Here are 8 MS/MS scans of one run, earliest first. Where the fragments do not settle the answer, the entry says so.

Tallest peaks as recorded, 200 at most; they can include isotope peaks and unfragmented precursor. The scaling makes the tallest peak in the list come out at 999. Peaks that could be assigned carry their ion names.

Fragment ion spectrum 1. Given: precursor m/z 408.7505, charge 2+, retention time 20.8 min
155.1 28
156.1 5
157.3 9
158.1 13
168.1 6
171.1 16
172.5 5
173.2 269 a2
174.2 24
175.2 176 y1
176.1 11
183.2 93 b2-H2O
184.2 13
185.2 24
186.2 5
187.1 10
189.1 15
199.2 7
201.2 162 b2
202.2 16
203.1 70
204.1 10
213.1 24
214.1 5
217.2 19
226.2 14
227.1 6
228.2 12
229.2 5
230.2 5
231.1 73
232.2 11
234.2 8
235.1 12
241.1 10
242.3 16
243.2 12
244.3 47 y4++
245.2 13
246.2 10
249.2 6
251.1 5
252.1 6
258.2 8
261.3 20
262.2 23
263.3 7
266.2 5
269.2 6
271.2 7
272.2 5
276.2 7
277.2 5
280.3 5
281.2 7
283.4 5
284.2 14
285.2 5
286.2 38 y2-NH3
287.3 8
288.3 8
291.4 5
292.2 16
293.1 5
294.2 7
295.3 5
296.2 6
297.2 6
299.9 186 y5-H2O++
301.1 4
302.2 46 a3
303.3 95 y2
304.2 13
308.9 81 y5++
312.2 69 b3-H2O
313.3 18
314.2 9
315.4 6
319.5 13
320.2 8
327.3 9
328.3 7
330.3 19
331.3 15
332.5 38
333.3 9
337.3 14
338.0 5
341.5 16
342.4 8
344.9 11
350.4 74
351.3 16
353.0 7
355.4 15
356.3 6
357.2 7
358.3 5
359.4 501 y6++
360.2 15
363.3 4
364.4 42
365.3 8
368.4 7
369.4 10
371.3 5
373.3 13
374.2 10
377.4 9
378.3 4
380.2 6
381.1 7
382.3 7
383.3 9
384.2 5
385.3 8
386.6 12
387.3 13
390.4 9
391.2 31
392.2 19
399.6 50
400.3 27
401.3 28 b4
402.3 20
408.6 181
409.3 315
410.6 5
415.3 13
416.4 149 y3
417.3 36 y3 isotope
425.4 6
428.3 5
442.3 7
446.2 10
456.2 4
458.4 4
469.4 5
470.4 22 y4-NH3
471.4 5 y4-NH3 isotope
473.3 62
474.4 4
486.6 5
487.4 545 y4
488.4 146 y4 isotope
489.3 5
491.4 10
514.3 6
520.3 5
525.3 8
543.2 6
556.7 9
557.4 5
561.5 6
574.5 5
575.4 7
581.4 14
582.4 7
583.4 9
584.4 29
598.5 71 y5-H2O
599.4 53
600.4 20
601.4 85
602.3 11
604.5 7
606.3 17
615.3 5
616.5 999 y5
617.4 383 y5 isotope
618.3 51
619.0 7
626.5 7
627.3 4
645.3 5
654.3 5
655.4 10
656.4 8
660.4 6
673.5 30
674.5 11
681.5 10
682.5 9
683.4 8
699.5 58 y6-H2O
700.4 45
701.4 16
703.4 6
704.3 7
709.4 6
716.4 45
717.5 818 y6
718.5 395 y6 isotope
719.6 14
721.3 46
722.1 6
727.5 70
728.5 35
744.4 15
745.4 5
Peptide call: VTEAIKR
How sure: 95%
Theoretical neutral mass: 815.4865 Da
Order not shown by the fragments: none

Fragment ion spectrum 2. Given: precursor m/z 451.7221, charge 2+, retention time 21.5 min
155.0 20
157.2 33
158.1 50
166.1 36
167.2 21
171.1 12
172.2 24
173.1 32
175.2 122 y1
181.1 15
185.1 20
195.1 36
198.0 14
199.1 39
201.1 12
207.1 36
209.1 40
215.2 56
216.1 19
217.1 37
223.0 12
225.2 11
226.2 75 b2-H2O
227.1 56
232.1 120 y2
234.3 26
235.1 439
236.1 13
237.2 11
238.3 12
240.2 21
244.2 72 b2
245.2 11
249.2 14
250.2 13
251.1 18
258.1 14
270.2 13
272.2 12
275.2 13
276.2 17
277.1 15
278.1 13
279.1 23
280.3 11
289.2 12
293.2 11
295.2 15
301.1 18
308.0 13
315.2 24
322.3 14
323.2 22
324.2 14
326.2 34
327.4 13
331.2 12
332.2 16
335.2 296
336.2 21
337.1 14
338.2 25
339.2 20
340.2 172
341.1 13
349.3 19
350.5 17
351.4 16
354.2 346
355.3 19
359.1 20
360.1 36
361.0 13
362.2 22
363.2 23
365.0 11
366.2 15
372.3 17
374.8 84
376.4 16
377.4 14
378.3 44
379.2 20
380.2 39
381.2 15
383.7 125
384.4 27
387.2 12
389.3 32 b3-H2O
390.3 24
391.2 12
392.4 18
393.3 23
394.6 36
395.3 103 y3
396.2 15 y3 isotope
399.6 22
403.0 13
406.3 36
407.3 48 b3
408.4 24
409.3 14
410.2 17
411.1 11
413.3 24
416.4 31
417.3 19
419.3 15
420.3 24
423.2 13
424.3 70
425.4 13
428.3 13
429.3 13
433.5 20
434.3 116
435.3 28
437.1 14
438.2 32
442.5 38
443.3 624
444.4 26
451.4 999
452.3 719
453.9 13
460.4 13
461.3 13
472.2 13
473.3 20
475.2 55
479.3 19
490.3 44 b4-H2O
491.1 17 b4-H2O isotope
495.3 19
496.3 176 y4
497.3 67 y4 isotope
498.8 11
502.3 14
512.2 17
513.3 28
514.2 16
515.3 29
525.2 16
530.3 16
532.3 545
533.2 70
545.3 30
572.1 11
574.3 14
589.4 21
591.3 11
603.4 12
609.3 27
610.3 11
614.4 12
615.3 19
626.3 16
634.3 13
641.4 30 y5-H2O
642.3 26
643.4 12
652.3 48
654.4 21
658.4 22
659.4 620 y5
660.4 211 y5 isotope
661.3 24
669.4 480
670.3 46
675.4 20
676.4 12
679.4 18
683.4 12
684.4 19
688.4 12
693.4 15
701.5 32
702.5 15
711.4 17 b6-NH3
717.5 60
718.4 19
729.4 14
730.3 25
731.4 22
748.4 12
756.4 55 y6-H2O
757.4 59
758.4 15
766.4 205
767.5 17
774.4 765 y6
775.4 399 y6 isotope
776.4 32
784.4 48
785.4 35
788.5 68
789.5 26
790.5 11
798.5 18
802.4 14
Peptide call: KDYTYGR
How sure: 95%
Theoretical neutral mass: 901.4294 Da
Order not shown by the fragments: none

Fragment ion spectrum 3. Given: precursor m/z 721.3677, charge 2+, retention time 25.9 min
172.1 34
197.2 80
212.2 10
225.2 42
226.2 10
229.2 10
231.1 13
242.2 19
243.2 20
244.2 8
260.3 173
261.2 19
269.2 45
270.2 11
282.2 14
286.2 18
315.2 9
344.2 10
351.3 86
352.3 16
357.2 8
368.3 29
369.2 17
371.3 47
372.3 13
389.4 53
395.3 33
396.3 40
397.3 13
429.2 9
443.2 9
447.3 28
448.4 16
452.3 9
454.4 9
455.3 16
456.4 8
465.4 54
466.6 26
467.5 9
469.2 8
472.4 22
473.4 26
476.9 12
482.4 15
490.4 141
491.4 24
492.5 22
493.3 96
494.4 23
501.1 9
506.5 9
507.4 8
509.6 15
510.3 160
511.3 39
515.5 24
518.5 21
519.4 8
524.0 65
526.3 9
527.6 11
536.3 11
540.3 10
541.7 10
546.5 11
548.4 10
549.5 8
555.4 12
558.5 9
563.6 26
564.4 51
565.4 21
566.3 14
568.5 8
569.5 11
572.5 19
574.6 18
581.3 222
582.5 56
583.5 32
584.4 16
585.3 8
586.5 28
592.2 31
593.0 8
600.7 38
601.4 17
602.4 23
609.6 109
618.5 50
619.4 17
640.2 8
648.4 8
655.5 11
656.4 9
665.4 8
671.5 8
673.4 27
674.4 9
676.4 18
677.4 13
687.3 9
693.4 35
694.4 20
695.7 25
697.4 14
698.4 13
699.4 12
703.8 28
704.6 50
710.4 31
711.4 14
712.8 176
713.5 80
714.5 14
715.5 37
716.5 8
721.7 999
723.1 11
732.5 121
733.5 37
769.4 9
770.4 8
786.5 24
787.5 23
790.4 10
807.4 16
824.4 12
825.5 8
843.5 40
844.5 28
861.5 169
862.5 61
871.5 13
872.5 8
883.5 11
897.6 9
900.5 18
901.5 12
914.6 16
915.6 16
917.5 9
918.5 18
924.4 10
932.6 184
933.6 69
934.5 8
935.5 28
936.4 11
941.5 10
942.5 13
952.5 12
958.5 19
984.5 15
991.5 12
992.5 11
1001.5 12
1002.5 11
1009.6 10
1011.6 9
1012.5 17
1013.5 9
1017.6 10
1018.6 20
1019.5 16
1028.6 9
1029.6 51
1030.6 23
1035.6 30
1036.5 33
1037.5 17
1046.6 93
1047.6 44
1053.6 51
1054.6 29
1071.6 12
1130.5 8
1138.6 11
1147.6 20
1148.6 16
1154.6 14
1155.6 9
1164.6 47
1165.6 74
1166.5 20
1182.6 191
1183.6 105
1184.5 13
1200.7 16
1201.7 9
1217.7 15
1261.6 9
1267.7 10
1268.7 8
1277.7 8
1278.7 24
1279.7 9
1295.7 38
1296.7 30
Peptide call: no peptide assigned

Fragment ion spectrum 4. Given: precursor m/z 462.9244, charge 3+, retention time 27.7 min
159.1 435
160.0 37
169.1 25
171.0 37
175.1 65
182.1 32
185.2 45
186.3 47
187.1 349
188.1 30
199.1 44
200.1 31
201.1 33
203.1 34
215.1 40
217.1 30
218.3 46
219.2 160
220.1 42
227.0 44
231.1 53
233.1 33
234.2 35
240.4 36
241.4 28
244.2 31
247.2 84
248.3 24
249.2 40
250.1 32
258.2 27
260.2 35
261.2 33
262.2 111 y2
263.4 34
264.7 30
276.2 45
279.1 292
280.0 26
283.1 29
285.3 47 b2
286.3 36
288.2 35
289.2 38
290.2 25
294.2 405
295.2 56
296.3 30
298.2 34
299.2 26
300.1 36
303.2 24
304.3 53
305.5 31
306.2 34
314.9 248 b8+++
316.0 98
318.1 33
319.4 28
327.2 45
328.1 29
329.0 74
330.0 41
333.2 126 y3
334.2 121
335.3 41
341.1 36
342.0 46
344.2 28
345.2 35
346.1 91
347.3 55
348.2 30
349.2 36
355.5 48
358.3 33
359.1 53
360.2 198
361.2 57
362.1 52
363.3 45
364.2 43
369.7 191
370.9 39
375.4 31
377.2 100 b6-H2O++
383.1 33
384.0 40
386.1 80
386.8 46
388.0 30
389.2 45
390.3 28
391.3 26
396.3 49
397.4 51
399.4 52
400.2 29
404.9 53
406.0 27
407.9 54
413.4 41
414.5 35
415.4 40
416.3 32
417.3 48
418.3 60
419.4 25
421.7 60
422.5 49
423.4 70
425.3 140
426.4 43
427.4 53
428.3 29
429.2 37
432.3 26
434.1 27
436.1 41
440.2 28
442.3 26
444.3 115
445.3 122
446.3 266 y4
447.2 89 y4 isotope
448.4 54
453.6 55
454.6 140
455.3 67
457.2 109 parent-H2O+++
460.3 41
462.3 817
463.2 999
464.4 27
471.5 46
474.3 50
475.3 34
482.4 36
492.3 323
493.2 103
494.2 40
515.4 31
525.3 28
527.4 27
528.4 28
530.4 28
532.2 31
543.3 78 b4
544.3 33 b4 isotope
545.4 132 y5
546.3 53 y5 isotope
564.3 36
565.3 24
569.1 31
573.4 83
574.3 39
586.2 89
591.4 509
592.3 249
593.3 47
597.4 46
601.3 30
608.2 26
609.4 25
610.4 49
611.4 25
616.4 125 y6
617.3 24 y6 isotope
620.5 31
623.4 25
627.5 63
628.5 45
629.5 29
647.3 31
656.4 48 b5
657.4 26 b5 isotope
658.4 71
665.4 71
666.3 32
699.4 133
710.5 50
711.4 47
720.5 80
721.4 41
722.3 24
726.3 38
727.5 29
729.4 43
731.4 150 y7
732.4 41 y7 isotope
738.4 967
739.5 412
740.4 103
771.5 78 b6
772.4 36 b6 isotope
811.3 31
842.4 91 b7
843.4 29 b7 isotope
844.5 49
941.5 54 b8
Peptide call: RKEELDAVLADK
How sure: 95%
Theoretical neutral mass: 1385.7514 Da
Order not shown by the fragments: R1-K2, D11-K12

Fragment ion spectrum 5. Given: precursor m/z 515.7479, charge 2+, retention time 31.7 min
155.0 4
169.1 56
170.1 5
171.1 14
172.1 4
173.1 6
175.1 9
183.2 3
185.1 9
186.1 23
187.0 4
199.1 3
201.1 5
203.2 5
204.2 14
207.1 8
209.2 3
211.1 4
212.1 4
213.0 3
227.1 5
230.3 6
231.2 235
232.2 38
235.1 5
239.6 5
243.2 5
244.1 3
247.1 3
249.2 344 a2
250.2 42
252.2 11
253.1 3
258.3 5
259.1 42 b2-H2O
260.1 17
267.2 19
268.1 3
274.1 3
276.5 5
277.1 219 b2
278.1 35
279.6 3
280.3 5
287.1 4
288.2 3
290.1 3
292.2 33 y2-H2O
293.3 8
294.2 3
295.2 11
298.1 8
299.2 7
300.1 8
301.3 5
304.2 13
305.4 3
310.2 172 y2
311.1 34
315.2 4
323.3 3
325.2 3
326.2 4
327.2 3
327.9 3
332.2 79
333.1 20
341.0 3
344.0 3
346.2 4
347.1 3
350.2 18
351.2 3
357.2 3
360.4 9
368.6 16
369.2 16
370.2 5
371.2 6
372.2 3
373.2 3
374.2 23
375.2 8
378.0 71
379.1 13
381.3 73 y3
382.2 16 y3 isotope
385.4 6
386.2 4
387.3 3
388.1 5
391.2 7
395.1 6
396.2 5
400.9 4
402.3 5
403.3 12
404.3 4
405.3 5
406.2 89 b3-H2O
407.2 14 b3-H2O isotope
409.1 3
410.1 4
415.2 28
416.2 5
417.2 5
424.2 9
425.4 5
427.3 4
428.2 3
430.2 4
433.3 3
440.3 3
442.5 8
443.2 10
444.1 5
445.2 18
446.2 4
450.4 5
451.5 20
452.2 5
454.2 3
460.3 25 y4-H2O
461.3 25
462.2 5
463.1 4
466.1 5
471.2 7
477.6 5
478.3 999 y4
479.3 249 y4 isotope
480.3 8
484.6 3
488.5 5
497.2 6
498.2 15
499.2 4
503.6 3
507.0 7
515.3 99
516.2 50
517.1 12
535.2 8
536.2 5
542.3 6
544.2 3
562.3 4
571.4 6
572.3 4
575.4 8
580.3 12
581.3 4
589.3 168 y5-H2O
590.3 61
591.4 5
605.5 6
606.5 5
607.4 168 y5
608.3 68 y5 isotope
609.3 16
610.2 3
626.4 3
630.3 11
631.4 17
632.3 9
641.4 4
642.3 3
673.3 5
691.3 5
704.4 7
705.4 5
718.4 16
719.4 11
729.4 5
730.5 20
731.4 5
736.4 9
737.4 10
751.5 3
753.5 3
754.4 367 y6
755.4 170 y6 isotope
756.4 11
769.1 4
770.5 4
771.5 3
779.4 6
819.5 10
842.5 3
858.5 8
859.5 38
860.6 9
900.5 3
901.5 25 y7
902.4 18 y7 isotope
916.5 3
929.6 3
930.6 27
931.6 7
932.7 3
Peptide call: EFFEPAYK
How sure: 98%
Theoretical neutral mass: 1029.4807 Da
Order not shown by the fragments: Y7-K8

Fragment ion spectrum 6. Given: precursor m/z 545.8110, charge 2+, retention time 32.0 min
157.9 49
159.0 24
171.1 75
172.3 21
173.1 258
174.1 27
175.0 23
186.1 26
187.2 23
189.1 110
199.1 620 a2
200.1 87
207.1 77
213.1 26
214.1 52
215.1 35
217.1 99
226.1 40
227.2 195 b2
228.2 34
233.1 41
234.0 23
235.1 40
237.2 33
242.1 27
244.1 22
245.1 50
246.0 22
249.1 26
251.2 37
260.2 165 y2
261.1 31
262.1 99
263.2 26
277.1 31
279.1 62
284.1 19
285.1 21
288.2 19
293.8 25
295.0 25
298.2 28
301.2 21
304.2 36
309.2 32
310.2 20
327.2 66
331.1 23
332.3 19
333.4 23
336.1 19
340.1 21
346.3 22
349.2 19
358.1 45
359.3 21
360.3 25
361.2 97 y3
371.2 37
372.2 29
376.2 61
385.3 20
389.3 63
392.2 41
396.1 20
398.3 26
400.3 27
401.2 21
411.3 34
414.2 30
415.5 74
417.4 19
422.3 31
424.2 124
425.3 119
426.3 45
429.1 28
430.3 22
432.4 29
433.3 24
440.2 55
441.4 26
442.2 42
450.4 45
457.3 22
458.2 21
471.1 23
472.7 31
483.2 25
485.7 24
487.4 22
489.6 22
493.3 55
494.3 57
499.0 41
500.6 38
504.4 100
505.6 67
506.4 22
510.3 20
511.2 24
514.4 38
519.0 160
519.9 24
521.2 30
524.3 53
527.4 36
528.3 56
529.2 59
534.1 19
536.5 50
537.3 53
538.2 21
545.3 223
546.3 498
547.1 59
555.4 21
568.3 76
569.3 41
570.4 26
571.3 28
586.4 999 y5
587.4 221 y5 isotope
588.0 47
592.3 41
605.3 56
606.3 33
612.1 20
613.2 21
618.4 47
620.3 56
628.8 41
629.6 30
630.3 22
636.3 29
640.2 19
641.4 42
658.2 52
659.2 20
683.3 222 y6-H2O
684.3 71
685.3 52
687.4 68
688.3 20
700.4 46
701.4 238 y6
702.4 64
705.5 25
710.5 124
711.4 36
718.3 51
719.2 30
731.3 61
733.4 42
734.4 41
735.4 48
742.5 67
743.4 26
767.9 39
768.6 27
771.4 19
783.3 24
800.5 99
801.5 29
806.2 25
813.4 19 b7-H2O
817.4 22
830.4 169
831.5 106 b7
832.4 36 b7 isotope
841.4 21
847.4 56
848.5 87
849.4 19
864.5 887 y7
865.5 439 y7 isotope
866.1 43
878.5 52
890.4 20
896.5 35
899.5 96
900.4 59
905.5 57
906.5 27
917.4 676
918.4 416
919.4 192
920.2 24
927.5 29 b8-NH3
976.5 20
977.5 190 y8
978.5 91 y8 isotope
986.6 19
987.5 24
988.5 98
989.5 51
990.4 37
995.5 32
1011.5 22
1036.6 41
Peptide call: LLYDPQTLK
How sure: 98%
Theoretical neutral mass: 1089.6070 Da
Order not shown by the fragments: P5-Q6, L8-K9

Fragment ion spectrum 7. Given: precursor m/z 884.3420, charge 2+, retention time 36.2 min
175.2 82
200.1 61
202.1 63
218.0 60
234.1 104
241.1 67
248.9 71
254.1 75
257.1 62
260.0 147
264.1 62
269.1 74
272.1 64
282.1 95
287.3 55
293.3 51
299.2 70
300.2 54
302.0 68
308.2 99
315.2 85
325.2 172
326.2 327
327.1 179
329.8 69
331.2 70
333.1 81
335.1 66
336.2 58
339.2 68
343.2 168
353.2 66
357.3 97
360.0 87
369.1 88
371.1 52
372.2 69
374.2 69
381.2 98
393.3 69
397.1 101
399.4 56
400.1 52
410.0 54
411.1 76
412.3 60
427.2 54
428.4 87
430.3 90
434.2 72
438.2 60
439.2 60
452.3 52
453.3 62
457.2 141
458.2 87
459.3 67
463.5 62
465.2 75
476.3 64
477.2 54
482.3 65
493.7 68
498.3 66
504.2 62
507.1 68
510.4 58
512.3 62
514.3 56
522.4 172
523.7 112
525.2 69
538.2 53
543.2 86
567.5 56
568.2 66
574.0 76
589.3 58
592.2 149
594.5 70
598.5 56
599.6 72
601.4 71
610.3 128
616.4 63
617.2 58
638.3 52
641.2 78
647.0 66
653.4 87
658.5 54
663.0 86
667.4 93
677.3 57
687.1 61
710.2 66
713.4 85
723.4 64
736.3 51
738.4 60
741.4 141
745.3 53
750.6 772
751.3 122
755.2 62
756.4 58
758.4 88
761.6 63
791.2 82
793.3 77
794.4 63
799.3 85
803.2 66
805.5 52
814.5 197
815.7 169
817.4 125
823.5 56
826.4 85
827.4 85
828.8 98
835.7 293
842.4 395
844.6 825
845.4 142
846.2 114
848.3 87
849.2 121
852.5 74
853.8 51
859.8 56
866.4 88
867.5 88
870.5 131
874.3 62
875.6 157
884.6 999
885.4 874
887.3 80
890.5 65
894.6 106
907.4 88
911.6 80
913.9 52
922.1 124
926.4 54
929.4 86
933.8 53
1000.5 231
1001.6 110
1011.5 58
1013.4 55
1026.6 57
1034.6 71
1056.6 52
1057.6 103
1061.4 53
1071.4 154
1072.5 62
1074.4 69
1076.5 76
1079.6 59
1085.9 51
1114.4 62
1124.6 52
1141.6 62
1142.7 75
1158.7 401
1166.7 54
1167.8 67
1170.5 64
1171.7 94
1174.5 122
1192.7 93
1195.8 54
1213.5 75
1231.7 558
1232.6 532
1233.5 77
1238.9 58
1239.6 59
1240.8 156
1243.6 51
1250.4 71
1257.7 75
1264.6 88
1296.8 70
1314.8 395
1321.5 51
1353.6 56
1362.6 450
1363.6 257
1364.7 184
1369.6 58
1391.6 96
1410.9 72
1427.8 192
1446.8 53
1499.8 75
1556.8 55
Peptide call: unassigned

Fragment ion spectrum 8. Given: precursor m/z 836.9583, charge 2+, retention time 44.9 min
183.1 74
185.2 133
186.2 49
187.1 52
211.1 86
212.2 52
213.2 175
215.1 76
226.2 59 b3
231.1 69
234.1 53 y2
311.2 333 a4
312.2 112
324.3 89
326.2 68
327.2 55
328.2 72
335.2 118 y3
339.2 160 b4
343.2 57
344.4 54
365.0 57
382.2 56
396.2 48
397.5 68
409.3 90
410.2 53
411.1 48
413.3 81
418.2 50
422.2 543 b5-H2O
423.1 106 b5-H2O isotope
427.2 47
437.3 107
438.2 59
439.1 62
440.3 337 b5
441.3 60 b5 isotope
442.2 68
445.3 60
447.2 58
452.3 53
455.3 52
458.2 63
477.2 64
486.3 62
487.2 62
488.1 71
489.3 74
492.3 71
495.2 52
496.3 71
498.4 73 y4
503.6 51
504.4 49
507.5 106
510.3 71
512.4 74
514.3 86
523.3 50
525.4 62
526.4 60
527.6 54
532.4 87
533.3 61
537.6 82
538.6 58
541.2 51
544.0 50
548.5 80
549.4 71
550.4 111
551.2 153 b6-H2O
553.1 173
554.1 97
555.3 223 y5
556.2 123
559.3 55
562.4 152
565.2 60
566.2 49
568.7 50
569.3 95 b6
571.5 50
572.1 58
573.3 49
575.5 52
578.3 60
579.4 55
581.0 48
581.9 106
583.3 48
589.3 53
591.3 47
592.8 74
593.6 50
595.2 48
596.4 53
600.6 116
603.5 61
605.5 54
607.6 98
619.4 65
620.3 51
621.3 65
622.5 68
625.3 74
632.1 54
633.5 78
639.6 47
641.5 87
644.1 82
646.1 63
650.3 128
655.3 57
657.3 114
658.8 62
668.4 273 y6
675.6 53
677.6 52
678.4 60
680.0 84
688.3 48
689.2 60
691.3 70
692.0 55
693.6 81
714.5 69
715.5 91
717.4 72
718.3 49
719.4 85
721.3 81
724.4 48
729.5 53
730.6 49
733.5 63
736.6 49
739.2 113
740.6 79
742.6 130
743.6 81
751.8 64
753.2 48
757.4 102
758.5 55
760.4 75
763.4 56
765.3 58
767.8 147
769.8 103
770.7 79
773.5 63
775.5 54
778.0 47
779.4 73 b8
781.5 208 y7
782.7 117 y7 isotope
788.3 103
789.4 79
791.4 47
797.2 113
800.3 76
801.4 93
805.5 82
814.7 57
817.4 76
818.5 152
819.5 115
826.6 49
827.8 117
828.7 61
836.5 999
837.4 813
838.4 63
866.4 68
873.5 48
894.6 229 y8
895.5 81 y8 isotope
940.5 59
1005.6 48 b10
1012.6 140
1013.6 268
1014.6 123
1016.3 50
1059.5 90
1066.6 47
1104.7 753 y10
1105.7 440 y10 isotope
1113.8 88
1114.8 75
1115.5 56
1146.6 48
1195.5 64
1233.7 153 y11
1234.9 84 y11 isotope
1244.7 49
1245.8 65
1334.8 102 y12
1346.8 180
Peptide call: [Gln->pyro-Glu]-QGGITEPILLLGYTSK
How sure: 90%
Theoretical neutral mass: 1671.9083 Da
Order not shown by the fragments: Q1-G3, P7-I8, S15-K16

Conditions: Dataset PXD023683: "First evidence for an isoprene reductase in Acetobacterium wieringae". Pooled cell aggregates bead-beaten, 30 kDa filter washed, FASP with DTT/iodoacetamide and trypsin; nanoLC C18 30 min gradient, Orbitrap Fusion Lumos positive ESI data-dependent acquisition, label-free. Experimental condition: organism: enrichment culture (Acetobacterium wieringae and Comamonas sp.); material: cells; medium: H2/bicarbonate minimal medium; treatment: isoprene; time: 10 days. Protease used: trypsin. Instrument used: Orbitrap Fusion Lumos. Fragmentation used: HCD. The fragment scans are low resolution (about ±0.5 m/z).